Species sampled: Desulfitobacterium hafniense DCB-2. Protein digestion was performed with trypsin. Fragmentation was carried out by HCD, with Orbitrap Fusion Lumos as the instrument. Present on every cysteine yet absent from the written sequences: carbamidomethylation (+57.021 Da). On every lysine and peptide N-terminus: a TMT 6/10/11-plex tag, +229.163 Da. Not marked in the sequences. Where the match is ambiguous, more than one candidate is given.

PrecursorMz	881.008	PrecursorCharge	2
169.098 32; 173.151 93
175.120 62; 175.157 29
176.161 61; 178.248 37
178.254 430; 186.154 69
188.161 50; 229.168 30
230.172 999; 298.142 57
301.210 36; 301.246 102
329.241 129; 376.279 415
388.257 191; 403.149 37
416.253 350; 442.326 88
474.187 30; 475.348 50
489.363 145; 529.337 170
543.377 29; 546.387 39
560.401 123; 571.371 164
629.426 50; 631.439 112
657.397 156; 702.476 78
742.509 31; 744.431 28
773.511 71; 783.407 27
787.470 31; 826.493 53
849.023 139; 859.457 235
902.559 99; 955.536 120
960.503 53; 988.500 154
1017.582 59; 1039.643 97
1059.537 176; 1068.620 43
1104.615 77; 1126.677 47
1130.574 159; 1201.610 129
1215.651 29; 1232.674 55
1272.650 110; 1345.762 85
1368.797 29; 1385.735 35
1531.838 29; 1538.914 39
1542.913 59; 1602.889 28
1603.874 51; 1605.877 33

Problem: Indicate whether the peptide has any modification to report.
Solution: No.

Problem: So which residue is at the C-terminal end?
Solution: The residue is lysine (K).

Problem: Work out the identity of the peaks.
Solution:
* 376.279 = y1
* 489.363 = y2
* 560.401 = y3
* 631.439 = y4
* 702.476 = y5
* 773.511 = y6
* 902.559 = y7
* 1017.582 = y8
* 1104.615 = y9
* 1232.674 = y10
* 1345.762 = y11
* 416.253 = b1
* 529.337 = b2
* 657.397 = b3
* 744.431 = b4
* 859.457 = b5
* 988.500 = b6
* 1059.537 = b7
* 1130.574 = b8
* 1201.610 = b9
* 1272.650 = b10
* 1385.735 = b11
* 543.377 = y3-NH3
* 1215.651 = y10-NH3
* 388.257 = a1
* 960.503 = a6
* 403.149 = int. SDEA
* 230.172 = cleaved tag

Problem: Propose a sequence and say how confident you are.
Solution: {"WLQSDEAAAAIK": "very high"}

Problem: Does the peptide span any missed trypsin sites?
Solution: It has none.